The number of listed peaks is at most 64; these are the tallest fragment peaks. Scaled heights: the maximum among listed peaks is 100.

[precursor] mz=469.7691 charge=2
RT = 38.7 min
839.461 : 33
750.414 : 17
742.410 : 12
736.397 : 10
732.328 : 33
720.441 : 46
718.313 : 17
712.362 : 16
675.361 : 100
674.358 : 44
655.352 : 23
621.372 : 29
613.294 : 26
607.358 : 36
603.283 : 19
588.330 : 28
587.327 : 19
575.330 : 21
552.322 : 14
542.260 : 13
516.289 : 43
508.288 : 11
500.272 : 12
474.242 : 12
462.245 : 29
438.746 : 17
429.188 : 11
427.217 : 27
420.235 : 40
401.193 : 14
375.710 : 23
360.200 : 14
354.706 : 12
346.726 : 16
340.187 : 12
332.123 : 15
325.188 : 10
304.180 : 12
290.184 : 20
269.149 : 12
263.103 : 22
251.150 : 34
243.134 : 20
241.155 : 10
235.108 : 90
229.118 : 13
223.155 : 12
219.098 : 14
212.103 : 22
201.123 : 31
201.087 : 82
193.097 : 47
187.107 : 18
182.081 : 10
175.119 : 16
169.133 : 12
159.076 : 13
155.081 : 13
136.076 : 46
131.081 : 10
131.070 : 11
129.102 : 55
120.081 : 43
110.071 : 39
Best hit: VPKNPALEA (very high, 99%)
Modifications: none; Chemical formula: C42H71N11O13; Calculated mass: 937.5233 Da; Intensity explained: 19%; Bond coverage: 5 of 8; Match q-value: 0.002; Source protein: Torsin-1A-interacting protein 2 (TOR1AIP2, Q8NFQ8); Location: 246-254; Residues the ladder does not order: K3-N4, P5-A6, E8-A9
Fragment assignments: 169.133 a2; 201.087 y2-H2O; 219.098 y2; 304.180 b6^2; 420.235 y8^2; 500.272 y5; 607.358 b6; 720.441 b7; 742.410 y7; 839.461 y8

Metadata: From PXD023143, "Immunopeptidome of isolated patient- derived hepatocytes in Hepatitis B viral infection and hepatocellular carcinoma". The sample was obtained from Homo sapiens. Recorded for this sample: extract: HLA-I bound peptides (immunoprecipitation). Data were acquired on peptides that had not been treated with a protease. Instrument used: Orbitrap Fusion Lumos. Fragmentation used: HCD.